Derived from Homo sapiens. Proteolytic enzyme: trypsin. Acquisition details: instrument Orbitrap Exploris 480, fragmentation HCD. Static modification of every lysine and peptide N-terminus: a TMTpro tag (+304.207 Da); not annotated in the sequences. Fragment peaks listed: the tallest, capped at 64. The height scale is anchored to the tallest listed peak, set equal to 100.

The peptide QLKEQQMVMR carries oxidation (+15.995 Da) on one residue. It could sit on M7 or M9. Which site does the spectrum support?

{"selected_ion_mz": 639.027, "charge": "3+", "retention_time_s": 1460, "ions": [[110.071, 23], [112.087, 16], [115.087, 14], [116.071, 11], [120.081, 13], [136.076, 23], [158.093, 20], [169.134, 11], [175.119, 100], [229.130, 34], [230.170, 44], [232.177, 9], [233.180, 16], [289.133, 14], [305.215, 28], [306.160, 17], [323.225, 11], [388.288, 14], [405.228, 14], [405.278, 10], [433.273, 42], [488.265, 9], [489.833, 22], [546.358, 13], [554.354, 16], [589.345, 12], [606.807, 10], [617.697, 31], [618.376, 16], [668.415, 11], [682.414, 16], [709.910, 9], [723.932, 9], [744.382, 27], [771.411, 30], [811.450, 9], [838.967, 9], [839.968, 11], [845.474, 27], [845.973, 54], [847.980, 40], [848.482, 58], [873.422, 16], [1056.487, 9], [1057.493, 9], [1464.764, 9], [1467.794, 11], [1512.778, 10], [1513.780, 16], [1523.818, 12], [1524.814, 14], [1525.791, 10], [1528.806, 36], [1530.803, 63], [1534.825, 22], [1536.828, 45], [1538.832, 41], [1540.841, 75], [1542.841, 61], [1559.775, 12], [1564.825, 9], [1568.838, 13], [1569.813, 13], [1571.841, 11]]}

y2 at 306.160 and y3 at 405.228 can be matched with the modification on M7, but not with it on M9. The modification is on M7: QLKEQQM[Oxidation]VMR.

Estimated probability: 99%
Fragment matches:
  112.087 immonium R-NH3
  158.093 y1-NH3
  175.119 y1
  289.133 y2-NH3
  305.215 intact tag
  306.160 y2
  405.228 y3
  405.278 a1
  433.273 b1
  488.265 y4-CH4SO
  489.833 b3^2
  546.358 b2
  554.354 b4^2
  617.697 prec-CH4SO^3
  682.414 b6^2
  744.382 y6-CH4SO
  873.422 y7-CH4SO